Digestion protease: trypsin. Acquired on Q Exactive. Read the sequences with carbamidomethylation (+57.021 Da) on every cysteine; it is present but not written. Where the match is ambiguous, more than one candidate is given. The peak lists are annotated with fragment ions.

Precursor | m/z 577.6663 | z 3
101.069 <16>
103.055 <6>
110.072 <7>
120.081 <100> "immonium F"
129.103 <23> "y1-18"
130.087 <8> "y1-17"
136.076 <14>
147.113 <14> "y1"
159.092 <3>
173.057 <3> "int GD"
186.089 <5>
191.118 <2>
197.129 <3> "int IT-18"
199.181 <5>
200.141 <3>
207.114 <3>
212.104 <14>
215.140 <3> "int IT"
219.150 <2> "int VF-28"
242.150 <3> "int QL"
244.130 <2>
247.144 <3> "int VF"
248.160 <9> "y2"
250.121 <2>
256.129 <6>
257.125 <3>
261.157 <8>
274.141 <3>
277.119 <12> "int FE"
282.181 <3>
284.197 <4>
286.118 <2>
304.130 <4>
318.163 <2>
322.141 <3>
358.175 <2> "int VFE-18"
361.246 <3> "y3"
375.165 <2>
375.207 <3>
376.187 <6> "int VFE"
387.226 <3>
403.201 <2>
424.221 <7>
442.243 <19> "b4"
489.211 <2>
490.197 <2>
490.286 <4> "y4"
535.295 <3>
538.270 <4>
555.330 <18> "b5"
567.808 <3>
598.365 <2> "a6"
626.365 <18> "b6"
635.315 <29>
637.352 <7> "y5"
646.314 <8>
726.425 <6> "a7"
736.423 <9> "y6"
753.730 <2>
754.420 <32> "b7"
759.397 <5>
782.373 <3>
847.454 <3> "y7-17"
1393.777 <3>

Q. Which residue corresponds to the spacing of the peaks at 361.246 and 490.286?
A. That is a gap of 129.040, so it matches glutamate (E) (residue mass 129.043).

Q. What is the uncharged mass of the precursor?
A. Evaluating 3 × (m/z − 1.00728) gives 1729.977 Da.

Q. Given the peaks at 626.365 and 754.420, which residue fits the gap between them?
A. Observed difference: 128.055. Matching residue: glutamine (Q). Residue mass: 128.059.

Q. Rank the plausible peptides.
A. IRGDIAQLQVFEITK, 99%